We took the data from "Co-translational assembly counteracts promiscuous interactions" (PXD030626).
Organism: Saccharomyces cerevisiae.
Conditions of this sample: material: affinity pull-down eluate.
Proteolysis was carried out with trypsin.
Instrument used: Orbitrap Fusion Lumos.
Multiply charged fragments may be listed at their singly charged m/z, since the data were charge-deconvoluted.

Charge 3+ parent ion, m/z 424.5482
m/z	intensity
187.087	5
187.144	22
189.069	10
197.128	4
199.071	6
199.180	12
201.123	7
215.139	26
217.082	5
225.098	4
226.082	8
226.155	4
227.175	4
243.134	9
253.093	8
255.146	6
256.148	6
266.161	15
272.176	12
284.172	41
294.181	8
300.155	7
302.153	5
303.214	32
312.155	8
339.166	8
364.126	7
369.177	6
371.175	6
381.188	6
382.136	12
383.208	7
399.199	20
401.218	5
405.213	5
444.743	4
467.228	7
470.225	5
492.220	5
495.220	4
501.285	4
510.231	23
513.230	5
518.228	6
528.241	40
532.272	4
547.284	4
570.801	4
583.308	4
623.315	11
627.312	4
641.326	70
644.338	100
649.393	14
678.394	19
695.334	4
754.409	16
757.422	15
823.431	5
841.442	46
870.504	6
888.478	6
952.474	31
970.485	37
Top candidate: MGIESLLEDHK, probability 0.99
Matched intensity: 58%
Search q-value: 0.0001
Order not shown by the fragments: H10-K11
Peak labels:
m/z 284.172: y2
m/z 399.199: y3
m/z 528.241: y4
m/z 641.326: y5
m/z 754.409: y6
m/z 841.442: y7
m/z 970.485: y8
m/z 570.801: y10^2
m/z 189.069: b2
m/z 302.153: b3
m/z 518.228: b5
m/z 266.161: y2-H2O
m/z 381.188: y3-H2O
m/z 510.231: y4-H2O
m/z 623.315: y5-H2O
m/z 823.431: y7-H2O
m/z 952.474: y8-H2O
m/z 199.071: internal-ES-H2O
m/z 199.180: internal-LL-CO
m/z 201.123: internal-SL
m/z 215.139: internal-IE-CO
m/z 217.082: internal-ES
m/z 225.098: internal-DH-CO
m/z 227.175: internal-LL
m/z 243.134: internal-IE
m/z 253.093: internal-DH
m/z 300.155: internal-GIE
m/z 364.126: internal-EDH-H2O
m/z 382.136: internal-EDH
m/z 495.220: internal-LEDH